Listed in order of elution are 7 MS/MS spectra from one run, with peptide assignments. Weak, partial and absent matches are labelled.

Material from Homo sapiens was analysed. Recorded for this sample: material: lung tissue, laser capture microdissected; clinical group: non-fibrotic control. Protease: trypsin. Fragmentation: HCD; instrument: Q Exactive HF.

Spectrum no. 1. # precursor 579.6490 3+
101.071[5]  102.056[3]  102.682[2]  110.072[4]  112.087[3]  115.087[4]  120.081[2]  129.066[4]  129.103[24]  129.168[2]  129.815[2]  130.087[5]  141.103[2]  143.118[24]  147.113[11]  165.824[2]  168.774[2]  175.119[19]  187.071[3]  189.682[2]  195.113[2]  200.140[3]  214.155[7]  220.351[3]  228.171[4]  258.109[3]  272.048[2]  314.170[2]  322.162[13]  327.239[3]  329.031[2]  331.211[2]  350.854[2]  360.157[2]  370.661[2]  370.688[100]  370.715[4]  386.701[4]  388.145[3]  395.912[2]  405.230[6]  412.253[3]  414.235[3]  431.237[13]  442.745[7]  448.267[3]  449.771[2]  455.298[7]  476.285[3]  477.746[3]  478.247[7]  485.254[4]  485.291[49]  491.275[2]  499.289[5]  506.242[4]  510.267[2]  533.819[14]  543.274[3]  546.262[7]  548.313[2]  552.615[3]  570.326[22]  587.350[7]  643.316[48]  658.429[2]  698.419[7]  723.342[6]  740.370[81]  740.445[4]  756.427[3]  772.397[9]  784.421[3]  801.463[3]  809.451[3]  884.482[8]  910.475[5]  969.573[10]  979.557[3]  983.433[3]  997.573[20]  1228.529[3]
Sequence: AK[Methyl]IQDKEGIPPDQQR
ID confidence: 85%
Elemental formula: C74H125N23O25 | Precursor mass error: +2.0 ppm | Cleavages seen: 12 of 14
Peaks accounted for: 175.12 [y1]; 431.24 [y3]; 546.26 [y4]; 643.32 [y5]; 322.16 [y5++]; 740.37 [y6]; 370.69 [y6++]; 910.48 [y8]; 214.16 [b2]; 327.24 [b3]; 455.30 [b4]; 570.33 [b5]; 698.42 [b6]; 414.24 [b7++]; 884.48 [b8]; 442.75 [b8++]; 997.57 [b9]; 499.29 [b9++]; 723.34 [y6-NH3]; 809.45 [b7-H2O]; 405.23 [b7-H2O++]; 979.56 [b9-H2O]; 969.57 [a9]; 187.07 [EG internal]; 195.11 [PP internal]; 101.07 [imm Q]; 102.06 [imm E]; 112.09 [imm R-NH3]

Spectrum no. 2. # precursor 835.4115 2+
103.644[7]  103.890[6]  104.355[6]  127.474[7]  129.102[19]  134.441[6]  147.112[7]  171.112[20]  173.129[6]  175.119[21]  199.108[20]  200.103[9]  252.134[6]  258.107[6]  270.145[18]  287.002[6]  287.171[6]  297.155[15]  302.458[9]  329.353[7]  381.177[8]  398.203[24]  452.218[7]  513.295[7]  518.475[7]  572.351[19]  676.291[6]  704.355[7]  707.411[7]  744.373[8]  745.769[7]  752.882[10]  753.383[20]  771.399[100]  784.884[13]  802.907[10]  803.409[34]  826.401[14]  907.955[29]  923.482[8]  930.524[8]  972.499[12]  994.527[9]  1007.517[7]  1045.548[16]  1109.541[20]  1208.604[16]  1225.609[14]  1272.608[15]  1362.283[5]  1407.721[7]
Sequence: TPAQYDASELK[Methyl]ASM[Oxidation]K
ID confidence: 85%
Elemental formula: C71H116N18O26S | Precursor mass error: +3.3 ppm | Cleavages seen: 11 of 14
Peaks accounted for: 147.11 [y1]; 381.18 [y3]; 452.22 [y4]; 707.41 [y6]; 923.48 [y8]; 994.53 [y9]; 1109.54 [y10]; 1272.61 [y11]; 784.88 [y14++]; 199.11 [b2]; 270.15 [b3]; 398.20 [b4]; 676.29 [b6]; 129.10 [y1-H2O]; 930.52 [y9-CH4SO]; 1045.55 [y10-CH4SO]; 752.88 [y14-CH4SO++]; 252.13 [b3-H2O]; 171.11 [a2]; 803.41 [prec-CH4SO++]; 826.40 [prec-H2O++]; 297.16 [PAQ internal]

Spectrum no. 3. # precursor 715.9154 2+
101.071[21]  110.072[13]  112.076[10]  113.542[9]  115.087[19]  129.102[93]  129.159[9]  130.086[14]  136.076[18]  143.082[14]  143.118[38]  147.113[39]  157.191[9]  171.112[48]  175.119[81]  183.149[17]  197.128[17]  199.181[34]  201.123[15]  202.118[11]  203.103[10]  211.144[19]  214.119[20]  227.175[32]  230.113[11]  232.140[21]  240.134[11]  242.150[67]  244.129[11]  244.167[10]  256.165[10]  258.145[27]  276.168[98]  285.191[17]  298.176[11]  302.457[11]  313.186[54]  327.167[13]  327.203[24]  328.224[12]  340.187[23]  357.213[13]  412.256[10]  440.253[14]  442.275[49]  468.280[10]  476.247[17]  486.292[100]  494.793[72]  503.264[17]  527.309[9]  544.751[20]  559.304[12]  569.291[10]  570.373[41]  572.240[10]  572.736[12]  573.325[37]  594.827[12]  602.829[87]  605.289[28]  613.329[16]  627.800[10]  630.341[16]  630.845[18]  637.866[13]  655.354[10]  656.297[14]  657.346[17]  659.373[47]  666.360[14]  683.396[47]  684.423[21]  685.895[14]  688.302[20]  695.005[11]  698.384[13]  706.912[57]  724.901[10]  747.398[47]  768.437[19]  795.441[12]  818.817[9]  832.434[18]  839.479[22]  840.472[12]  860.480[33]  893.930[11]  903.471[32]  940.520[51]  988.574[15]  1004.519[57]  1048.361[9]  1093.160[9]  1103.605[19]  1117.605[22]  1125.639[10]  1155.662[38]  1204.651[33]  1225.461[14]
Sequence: ILTDKLK[Methyl]EAETR
ID confidence: 90%
Elemental formula: C62H111N17O21 | Precursor mass error: +1.5 ppm | Cleavages seen: 10 of 11 | Protein's organism: Homo sapiens
Peaks accounted for: 175.12 [y1]; 276.17 [y2]; 476.25 [y4]; 605.29 [y5]; 747.40 [y6]; 860.48 [y7]; 988.57 [y8]; 494.79 [y8++]; 1103.61 [y9]; 1204.65 [y10]; 602.83 [y10++]; 659.37 [y11++]; 227.18 [b2]; 328.22 [b3]; 684.42 [b6]; 1155.66 [b10]; 199.18 [a2]; 706.91 [prec-H2O++]; 357.21 [DKL internal]

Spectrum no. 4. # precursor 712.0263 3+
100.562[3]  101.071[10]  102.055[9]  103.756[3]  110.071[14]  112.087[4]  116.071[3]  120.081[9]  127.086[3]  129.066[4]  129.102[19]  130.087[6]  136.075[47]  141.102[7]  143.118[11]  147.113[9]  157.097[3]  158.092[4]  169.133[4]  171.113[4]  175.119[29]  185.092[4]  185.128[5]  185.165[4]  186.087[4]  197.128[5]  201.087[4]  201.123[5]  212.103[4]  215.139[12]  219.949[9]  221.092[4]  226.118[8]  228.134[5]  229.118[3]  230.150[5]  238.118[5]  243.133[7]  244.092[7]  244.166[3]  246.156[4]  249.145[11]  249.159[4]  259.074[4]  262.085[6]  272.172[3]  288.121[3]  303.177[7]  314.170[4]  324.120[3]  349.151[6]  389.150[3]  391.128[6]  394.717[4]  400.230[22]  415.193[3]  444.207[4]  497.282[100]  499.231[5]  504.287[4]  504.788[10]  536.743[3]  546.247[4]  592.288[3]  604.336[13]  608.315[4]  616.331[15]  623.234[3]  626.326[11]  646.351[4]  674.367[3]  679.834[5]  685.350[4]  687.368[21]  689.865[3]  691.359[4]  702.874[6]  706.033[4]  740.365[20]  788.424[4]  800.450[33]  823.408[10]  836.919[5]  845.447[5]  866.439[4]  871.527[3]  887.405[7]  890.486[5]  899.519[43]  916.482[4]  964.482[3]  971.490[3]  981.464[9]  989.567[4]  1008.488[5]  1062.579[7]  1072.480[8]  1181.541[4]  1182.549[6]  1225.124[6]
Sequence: unknown

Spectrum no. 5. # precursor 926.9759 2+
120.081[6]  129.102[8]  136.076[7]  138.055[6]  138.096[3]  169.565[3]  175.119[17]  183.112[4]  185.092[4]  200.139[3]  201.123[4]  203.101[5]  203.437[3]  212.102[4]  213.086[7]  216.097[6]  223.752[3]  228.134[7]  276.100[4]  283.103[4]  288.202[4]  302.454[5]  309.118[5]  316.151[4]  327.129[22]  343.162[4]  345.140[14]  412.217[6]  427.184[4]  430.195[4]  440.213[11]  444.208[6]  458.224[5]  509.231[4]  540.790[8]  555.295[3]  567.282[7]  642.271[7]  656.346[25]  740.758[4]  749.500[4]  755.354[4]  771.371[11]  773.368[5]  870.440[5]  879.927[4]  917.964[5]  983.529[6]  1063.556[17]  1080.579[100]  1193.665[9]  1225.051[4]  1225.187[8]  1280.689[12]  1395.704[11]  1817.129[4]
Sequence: ETNLDSLPLVDTHSK[Formyl]R
ID confidence: 85%
Elemental formula: C78H129N23O29 | Precursor mass error: +2.5 ppm | Cleavages seen: 11 of 15 | Protein's organism: Homo sapiens
Peaks accounted for: 175.12 [y1]; 555.30 [y4]; 656.35 [y5]; 771.37 [y6]; 870.44 [y7]; 983.53 [y8]; 1080.58 [y9]; 540.79 [y9++]; 1193.67 [y10]; 1280.69 [y11]; 1395.70 [y12]; 345.14 [b3]; 458.22 [b4]; 773.37 [b7]; 1063.56 [y9-NH3]; 213.09 [b2-H2O]; 327.13 [b3-H2O]; 440.21 [b4-H2O]; 642.27 [b6-H2O]; 755.35 [b7-H2O]; 203.10 [a2]; 917.96 [prec-H2O++]; 183.11 [SL-H2O internal]; 200.14 [NL-CO internal]; 201.12 [SL internal]; 216.10 [TN internal]; 228.13 [NL internal]; 316.15 [LDS internal]; 343.16 [NLD internal]; 430.20 [NLDS internal]; 444.21 [TNLD internal]

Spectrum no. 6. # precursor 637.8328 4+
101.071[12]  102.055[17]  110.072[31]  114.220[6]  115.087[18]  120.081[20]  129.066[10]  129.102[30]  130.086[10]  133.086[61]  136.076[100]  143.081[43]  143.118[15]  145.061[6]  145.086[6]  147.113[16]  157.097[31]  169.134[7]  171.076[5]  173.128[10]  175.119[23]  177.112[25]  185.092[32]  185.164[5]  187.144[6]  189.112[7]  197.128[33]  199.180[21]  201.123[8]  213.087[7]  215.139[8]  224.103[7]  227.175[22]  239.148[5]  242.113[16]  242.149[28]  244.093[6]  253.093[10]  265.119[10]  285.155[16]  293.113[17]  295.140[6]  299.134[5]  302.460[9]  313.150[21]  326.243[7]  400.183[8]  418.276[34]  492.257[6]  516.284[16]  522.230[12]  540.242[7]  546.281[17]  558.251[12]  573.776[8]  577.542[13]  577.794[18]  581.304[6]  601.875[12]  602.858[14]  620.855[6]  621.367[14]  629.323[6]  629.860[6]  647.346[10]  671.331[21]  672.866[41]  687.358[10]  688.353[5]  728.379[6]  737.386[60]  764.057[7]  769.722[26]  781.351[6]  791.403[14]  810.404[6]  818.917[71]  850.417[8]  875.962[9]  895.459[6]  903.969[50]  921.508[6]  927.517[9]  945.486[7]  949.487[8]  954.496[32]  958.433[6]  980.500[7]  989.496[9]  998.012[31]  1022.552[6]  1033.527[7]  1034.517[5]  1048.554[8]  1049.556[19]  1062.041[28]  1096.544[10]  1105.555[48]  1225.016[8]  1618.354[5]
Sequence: AAVPSGASTGIYEALELRDNDK[Methyl]TR
ID confidence: 85%
Elemental formula: C108H178N32O39 | Precursor mass error: +3.6 ppm | Cleavages seen: 15 of 23 | Protein's organism: Homo sapiens
Peaks accounted for: 175.12 [y1]; 418.28 [y3]; 647.35 [y5]; 516.28 [y8++]; 672.87 [y11++]; 737.39 [y12++]; 818.92 [y13++]; 546.28 [y13+++]; 903.97 [y15++]; 954.50 [y16++]; 998.01 [y17++]; 1033.53 [y18++]; 1062.04 [y19++]; 1105.56 [y20++]; 769.72 [y21+++]; 577.54 [y21++++]; 143.08 [b2]; 242.15 [b3]; 728.38 [y12-H2O++]; 810.40 [y13-NH3++]; 895.46 [y15-NH3++]; 945.49 [y16-H2O++]; 989.50 [y17-NH3++]; 1096.54 [y20-H2O++]; 115.09 [a2]; 101.07 [GA-CO internal]; 129.07 [GA internal]; 145.06 [SG internal]; 157.10 [PS-CO internal]; 169.13 [VP-CO internal]; 185.09 [PS internal]; 197.13 [VP internal]; 224.10 [PSG-H2O internal]; 242.11 [PSG internal]; 265.12 [YE-CO internal]; 293.11 [YE internal]; 313.15 [PSGA internal]; 400.18 [PSGAS internal]; 102.06 [imm E]; 136.08 [imm Y]; 577.79 [y21++++ iso1]

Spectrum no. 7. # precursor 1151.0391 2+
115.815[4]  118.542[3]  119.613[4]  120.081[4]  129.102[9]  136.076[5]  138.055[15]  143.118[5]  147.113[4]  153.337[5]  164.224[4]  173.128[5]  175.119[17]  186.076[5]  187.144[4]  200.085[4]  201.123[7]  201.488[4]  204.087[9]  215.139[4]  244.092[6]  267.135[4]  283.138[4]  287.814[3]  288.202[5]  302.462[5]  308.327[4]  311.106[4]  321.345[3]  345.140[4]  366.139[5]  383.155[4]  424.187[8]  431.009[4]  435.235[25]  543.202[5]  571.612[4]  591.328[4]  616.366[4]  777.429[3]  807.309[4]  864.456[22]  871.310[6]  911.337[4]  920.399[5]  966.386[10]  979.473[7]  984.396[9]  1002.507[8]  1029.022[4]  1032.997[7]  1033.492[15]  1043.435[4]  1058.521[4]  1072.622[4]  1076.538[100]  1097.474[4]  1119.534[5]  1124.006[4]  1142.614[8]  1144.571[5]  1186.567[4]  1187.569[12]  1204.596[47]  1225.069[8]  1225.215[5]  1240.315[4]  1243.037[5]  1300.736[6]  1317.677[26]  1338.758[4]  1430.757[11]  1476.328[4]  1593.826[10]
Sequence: GGETSEM[Oxidation]YLIQPDSSVK[Formyl]PYR
ID confidence: 90%
Elemental formula: C99H153N25O36S | Precursor mass error: +0.2 ppm | Cleavages seen: 13 of 19 | Protein's organism: Homo sapiens
Peaks accounted for: 175.12 [y1]; 435.24 [y3]; 591.33 [y4]; 777.43 [y6]; 864.46 [y7]; 979.47 [y8]; 1076.54 [y9]; 1204.60 [y10]; 1317.68 [y11]; 1430.76 [y12]; 1593.83 [y13]; 244.09 [b3]; 345.14 [b4]; 871.31 [b8]; 984.40 [b9]; 1097.47 [b10]; 1058.52 [y9-H2O]; 1187.57 [y10-NH3]; 543.20 [b6-H2O]; 807.31 [b8-CH4SO]; 920.40 [b9-CH4SO]; 966.39 [b9-H2O]; 311.11 [M[Oxidation]Y internal]; 424.19 [M[Oxidation]YL internal]; 136.08 [imm Y]